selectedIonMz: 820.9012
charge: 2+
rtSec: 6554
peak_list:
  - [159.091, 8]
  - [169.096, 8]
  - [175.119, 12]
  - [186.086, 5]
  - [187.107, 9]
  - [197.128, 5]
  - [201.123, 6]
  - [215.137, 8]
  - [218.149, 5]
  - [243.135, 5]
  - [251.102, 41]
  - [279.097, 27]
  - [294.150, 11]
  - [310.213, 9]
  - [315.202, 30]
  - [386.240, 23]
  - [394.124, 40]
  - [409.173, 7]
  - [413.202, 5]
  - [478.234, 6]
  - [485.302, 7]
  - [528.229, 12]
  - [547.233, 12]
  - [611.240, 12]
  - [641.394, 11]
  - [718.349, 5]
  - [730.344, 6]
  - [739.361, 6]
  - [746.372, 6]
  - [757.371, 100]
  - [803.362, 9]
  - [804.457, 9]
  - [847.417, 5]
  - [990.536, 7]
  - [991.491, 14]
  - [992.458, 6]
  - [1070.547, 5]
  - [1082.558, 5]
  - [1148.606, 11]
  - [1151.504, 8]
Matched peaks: y2 +AK = 218.149 | y3 +P = 315.202 | y4 +A = 386.240 | y5 +V = 485.302 | y7 +GV = 641.394 | y8 +Y = 804.457 | y9 +W = 990.536 | y11 +SA = 1148.606 | b2 +DY = 279.097 | b3 +D = 394.124 | y2-NH3 = 201.123 | a2 = 251.102 | internal AP = 169.096 | internal VS = 187.107 | imm. W = 159.091
Suggested sequence: DYDVSAWYGVVAPAK (very strong, 99%)
Modified residues: none
Theoretical neutral mass: 1639.7882 Da
Precursor mass error: -0.2 ppm
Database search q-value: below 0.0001
Order not shown by the fragments: D1-Y2, S5-A6, G9-V10, A14-K15

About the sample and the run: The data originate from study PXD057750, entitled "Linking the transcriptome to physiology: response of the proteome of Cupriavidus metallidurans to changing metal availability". Taxonomy: Cupriavidus metallidurans CH34. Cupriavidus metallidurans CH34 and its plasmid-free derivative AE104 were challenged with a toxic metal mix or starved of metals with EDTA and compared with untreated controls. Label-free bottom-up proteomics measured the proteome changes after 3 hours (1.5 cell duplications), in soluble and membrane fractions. Conditions of this sample: medium: Tris-buffered mineral salt medium with sodium gluconate. The proteins were cleaved with trypsin. Fragmentation: HCD; instrument: Orbitrap Exploris 480.